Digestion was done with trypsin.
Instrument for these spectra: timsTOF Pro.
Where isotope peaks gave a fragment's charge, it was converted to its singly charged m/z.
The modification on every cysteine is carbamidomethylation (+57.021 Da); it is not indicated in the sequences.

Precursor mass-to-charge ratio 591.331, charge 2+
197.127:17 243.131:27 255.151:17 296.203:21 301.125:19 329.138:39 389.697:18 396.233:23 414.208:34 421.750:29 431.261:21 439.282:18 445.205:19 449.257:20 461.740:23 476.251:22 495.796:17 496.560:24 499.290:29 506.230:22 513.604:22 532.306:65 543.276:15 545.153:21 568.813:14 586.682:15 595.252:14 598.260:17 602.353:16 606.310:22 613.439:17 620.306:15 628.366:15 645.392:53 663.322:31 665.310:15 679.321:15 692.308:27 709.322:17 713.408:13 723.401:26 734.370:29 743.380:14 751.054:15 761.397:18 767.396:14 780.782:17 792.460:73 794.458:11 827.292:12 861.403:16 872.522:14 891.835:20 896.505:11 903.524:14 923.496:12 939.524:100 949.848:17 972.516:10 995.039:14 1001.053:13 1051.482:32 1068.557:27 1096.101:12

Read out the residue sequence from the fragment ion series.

Precursor m/z 591.331, charge 2+, neutral mass 1180.647 Da.

The y series is read from the C-terminus and starts from water plus a proton (19.018):
y ion 431.261: +412.243 = an open gap
y ion 532.306: +101.045 = T
y ion 645.392: +113.086 = L/I
y ion 792.460: +147.068 = F
y ion 939.524: +147.064 = F
y ion 1068.557: +129.033 = E
Subtract the last y ion from the whole peptide (MH+): 113.10 = L/I

Sequence with mass gaps: LEFFLT<412.243>. Any L could be I.

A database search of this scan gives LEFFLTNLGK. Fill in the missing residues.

412.243 = NLGK (calculated 412.243)
Peptide mass: 1180.649 Da (calculated).

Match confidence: firm, 99%
Ion assignments: b2 243.131, y4 431.261, y5 532.306, y6-NH3 628.366, y6 645.392, y7 792.460, y8 939.524, y9 1068.557